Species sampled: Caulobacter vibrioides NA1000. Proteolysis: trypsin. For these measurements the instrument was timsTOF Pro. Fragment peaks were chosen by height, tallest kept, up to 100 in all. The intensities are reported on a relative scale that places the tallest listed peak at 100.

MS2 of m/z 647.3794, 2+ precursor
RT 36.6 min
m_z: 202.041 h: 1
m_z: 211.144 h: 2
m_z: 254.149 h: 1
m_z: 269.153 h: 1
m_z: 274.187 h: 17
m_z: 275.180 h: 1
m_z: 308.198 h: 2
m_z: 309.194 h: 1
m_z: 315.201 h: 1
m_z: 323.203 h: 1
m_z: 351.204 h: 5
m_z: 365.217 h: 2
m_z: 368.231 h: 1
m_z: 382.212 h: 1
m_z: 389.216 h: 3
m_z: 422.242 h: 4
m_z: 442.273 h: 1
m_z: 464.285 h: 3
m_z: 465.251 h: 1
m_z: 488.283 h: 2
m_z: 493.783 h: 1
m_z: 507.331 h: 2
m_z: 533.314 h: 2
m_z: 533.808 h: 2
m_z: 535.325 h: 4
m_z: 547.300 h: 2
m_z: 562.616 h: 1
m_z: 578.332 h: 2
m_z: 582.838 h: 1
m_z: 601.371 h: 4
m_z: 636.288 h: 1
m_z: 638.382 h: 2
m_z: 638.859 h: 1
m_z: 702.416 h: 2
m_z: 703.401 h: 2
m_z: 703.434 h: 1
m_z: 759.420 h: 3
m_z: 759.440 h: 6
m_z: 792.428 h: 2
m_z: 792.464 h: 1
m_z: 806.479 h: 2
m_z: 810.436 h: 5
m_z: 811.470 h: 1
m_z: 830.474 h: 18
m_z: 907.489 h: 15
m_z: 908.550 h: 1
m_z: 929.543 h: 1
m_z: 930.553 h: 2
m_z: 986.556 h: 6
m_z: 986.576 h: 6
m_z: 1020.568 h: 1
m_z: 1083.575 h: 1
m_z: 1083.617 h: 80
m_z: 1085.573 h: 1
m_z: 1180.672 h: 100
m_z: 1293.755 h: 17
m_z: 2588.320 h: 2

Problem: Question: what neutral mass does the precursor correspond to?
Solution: Subtract 1.00728 from the m/z and multiply the result by 2: 1292.744 Da.

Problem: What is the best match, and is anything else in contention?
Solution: LPPGVAGTIVDVR
Estimated probability: 99%

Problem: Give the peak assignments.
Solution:
274.187: y2
389.216: y3
488.283: y4
601.371: y5
702.416: y6
759.440: y7
830.474: y8
929.543: y9
986.556: y10
493.783: y10^2+
1083.617: y11
1180.672: y12
211.144: b2
308.198: b3
365.217: b4
464.285: b5
535.325: b6
806.479: b9
1020.568: b11
533.314: y11-H2O^2+
507.331: a6
638.382: prec-H2O^2+
638.859: prec-NH3^2+
1293.755: prec
254.149: internal-PGV
351.204: internal-PPGV
382.212: internal-PGVAG
422.242: internal-PPGVA

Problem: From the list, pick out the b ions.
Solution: b2, b3, b4, b5, b6, b9 and b11.

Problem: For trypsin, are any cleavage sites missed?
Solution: Count: 0.

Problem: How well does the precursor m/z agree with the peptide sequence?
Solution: Computed m/z 647.3799, giving -0.8 ppm error.

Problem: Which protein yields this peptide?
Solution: DNA-directed RNA polymerase subunit beta (rpoB, B8GZW7), residues 926 to 938.